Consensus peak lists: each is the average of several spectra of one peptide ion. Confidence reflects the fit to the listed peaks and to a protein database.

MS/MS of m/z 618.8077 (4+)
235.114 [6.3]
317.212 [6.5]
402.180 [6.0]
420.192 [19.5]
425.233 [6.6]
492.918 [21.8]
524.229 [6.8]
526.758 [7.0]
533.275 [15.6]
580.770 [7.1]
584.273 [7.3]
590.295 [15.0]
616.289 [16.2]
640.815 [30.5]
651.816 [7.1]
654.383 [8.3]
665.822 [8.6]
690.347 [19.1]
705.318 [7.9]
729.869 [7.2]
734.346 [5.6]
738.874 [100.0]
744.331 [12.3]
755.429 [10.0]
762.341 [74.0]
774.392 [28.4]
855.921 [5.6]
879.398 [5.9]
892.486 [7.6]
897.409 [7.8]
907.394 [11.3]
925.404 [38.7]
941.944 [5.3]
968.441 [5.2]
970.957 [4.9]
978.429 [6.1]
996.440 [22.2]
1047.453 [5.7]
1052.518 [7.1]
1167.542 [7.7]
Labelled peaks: {"235.114": "b2", "317.212": "y3", "402.180": "b4-H2O", "420.192": "b4", "425.233": "int. PVLD", "492.918": "y13^3", "526.758": "y9^2", "533.275": "b5", "584.273": "y10^2", "590.295": "b6", "640.815": "y11^2", "654.383": "y6", "690.347": "y12^2", "705.318": "b7", "729.869": "y13-H2O^2", "734.346": "a8", "738.874": "y13^2", "744.331": "b8-H2O", "755.429": "y7", "762.341": "b8", "774.392": "y14^2", "855.921": "y15^2", "892.486": "y8", "897.409": "a9", "907.394": "b9-H2O", "925.404": "b9", "941.944": "y17^2", "968.441": "a10", "978.429": "b10-H2O", "996.440": "b10", "1052.518": "y9", "1167.542": "y10"}
Best hit: HPGQIGN[Deamidated]GYAPVLDC[Carbamidomethyl]HTSHIAVK
Certainty: high
Mods: deamidation on N7 and carbamidomethylation on C15 | Matched intensity: 90% | Order not fixed by the main ion series: H1-P2, G3-Q4, S18-I20, A21-K23

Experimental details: Material from Zea mays was analysed. Fragmentation mode: CID.